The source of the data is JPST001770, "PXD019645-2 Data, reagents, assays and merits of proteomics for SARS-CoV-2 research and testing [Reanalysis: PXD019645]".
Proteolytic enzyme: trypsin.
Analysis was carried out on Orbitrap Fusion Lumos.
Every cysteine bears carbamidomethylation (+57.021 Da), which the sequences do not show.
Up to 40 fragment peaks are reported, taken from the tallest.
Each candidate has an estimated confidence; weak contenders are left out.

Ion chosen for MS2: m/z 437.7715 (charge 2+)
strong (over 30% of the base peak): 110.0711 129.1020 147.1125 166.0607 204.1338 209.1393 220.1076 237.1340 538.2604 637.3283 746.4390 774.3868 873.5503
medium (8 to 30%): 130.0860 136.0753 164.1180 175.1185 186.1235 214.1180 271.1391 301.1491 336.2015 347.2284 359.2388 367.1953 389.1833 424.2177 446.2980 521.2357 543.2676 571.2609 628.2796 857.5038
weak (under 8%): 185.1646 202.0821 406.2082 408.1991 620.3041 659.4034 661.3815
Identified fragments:
129.1020 y1-18
746.4390 y7
147.1125 y1
130.0860 y1-17
347.2284 y3
446.2980 y4
659.4034 y6
Proposed peptide: KSNVVSLK
How sure: very likely
Formula: C38H71N11O12 | Calculated monoisotopic mass: 873.5284 Da | Error: +0.1 ppm | Intensity explained: 21% | Backbone bonds with an ion: 5 of 7 | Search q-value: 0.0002 | Order not fixed by the main ion series: N3-V4, S6-L7